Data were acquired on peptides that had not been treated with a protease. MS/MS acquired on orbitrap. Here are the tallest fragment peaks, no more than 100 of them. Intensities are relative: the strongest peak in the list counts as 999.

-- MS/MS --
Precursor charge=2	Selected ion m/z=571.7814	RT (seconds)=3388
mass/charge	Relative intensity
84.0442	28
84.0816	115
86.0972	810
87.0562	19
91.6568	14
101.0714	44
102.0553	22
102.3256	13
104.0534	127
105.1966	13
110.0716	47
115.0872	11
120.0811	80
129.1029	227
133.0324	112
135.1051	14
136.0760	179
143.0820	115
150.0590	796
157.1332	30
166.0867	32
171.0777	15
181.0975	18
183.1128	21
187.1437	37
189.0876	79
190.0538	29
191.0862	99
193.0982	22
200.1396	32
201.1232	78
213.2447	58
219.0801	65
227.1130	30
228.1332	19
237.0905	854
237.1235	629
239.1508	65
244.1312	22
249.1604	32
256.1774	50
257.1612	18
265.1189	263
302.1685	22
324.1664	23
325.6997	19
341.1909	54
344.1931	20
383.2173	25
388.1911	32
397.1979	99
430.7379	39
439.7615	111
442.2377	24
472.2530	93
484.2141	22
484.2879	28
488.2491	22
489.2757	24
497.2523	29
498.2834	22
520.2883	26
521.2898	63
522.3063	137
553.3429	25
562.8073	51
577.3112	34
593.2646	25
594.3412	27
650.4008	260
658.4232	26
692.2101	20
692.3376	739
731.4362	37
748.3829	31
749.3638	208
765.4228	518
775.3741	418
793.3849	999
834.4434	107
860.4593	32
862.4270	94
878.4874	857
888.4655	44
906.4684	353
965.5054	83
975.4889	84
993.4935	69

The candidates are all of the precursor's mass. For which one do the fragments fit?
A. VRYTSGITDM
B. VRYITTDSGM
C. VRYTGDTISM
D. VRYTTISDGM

C, which is VRYTGDTISM.

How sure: confident
Annotated peaks: 150.0590 y1, 237.0905 y2, 256.1774 b2, 520.2883 b4, 577.3112 b5, 692.3376 b6, 793.3849 b7, 397.1979 b7^2, 906.4684 b8, 993.4935 b9, 497.2523 b9^2, 219.0801 y2-18, 239.1508 b2-17, 775.3741 b7-18, 388.1911 b7-18^2, 888.4655 b8-18, 975.4889 b9-18, 488.2491 b9-18^2, 965.5054 a9, 183.1128 int IS-18, 201.1232 int IS, 237.1235 int YT-28, 265.1189 int YT, 86.0972 immonium L/I, 104.0534 immonium M, 136.0760 immonium Y